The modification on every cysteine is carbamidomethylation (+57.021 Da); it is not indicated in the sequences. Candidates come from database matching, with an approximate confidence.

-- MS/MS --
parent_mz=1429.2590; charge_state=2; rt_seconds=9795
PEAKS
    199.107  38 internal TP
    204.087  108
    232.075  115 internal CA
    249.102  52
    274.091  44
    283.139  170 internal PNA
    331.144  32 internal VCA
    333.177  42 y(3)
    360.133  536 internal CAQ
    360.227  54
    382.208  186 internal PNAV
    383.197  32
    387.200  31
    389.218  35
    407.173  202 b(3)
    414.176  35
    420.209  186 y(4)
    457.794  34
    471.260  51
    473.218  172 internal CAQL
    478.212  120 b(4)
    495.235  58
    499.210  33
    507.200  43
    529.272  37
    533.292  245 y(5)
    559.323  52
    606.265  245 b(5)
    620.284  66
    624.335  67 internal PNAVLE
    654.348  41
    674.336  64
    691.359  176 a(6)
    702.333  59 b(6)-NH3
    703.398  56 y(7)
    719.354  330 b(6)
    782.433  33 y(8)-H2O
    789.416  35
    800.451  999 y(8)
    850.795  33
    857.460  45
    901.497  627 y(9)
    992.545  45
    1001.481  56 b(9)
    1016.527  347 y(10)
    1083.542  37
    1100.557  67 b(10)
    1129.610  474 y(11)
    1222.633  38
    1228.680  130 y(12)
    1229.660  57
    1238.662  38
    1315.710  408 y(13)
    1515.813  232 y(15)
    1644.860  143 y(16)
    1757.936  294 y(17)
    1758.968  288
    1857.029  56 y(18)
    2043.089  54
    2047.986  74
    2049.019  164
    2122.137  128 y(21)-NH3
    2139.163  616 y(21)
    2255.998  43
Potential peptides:
1. FVCAQLPNAVLESISVIDTPGILSGEK [almost certain, 99%]
Chemical formula: C127H209N31O41S; Theoretical neutral mass: 2856.4943 Da; Precursor mass error: +3.2 ppm; Order not shown by the fragments: F1-C3, P7-A9, S13-I14, G21-I22, G25-K27

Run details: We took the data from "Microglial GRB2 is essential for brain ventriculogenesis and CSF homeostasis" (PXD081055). The sample under study is from Mus musculus. Sample conditions: material: whole brain; genotype: wild type (Grb2 fl/fl control). Protease for the digest: trypsin. Instrument: Q Exactive Plus (fragmentation by HCD).